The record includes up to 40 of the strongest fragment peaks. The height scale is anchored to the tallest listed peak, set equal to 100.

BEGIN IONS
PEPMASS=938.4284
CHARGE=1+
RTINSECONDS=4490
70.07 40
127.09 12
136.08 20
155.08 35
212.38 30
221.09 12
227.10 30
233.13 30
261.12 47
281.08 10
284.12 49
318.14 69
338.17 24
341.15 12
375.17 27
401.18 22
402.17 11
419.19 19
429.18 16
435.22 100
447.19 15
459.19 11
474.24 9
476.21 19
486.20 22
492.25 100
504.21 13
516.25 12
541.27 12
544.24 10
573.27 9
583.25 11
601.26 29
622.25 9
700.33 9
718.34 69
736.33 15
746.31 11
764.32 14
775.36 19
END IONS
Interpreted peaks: 338.17 is y3 +YGV; 435.22 is y4 +P; 492.25 is y5 +G; 718.34 is y7 +PE; 775.36 is y8 +G; 221.09 is b2 +YG; 318.14 is b3 +P; 447.19 is b4 +E; 504.21 is b5 +G; 601.26 is b6 +P; 764.32 is b7 +Y; 700.33 is y7-18; 429.18 is b4-18; 486.20 is b5-18; 583.25 is b6-18; 746.31 is b7-18; 419.19 is a4; 476.21 is a5; 573.27 is a6; 736.33 is a7; 127.09 is int GP-28; 155.08 is int GP; 227.10 is int PE; 233.13 is int PY-28; 261.12 is int PY; 284.12 is int GPE; 341.15 is int GPEG; 375.17 is int GPYG; 544.24 is int PEGPY; 70.07 is imm(P); 136.08 is imm(Y)
Possible peptides:
* YGPEGPYGV | 0.99
Molecular formula: C44H59N9O14; Share of listed intensity explained: 88%; Bonds covered: 7 of 8; Protein: Membrane-associated progesterone receptor component 1 (PGRMC1, O00264); Measured neutral mass: 937.421 Da

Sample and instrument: Species of origin: Homo sapiens. Recorded for this sample: strain: HAP1; material: cultured cells; extract: HLA class I immunopeptides (W6/32 immunoprecipitation). Take into account that no protease digestion was applied to these peptides. MS instrument: Q Exactive HF | fragmentation: HCD.